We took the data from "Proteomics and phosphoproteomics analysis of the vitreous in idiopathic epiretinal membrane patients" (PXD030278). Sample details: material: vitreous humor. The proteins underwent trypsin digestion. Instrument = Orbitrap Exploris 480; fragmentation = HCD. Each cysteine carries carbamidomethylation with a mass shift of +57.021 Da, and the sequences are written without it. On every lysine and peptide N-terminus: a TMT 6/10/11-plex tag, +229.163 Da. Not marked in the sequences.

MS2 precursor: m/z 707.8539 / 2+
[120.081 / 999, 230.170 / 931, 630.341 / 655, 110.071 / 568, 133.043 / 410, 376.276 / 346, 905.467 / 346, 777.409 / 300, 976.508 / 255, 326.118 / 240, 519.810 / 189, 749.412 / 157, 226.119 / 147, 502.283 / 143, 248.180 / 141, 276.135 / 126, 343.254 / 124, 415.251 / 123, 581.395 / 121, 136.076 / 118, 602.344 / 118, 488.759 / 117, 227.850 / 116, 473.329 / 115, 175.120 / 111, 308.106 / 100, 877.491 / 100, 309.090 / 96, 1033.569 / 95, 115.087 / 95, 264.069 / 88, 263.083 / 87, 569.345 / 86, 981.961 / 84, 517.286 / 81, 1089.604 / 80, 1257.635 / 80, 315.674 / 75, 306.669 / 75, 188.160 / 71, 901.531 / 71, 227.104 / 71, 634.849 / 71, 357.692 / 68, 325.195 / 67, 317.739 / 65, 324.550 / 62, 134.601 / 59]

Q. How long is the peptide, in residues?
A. It contains 10 residues.

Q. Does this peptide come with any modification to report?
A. No, none to report.

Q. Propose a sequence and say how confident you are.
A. GQSQFQALCF, very strong

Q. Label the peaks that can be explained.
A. 326.12 y2+, 415.25 b2+, 502.28 b3+, 630.34 b4+, 777.41 b5+, 905.47 b6+, 976.51 b7+, 1089.60 b8+, 308.11 y2-H2O+, 602.34 a4+, 749.41 a5+, 120.08 immonium F, 133.04 immonium C(cam), 230.17 cleaved tag

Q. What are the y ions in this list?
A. y2.

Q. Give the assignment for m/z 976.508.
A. The ion b7+ accounts for m/z 976.508: the first 7 residues (GQSQFQA), charge 1+.